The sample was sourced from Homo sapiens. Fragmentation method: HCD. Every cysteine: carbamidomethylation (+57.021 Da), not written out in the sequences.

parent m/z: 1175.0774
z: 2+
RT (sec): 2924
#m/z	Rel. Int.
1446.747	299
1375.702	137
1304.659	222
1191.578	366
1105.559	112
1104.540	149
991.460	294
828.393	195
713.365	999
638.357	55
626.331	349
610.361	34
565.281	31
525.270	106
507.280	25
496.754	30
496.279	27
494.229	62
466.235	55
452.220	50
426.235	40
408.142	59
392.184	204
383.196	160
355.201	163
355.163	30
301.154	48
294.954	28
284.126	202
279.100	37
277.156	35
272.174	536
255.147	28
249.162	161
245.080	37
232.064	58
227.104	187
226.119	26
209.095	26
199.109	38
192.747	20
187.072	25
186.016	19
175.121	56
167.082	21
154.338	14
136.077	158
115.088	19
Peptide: IYDEPEGVAALSLYDSPQEPR - 0.99
Elemental formula: C104H157N25O37 | Monoisotopic mass: 2348.1172 Da | Mass error: +9.8 ppm | Intensity explained: 86% | Bonds covered: 13 of 20 | Taxon: Homo sapiens | Neutral mass: 2348.140 Da | Residues whose order the peaks leave open: I1-Y2, E4-V8, P17-E19
Interpreted peaks: 136.077 = imm(Y), 175.121 = y1, 187.072 = EG internal, 199.109 = EP-CO internal, 209.095 = EP-H2O internal, 226.119 = PQ internal, 227.104 = EP internal, 245.080 = DE internal, 249.162 = a2, 255.147 = y2-NH3, 272.174 = y2, 277.156 = b2, 279.100 = YD internal, 284.126 = PEG internal, 355.163 = PQE internal, 383.196 = PEGV internal, 392.184 = b3, 408.142 = YDE internal, 452.220 = PQEP internal, 525.270 = PEGVAA internal, 626.331 = y5, 713.365 = y6, 828.393 = y7, 991.460 = y8, 1104.540 = y9, 1191.578 = y10, 1304.659 = y11, 1375.702 = y12, 1446.747 = y13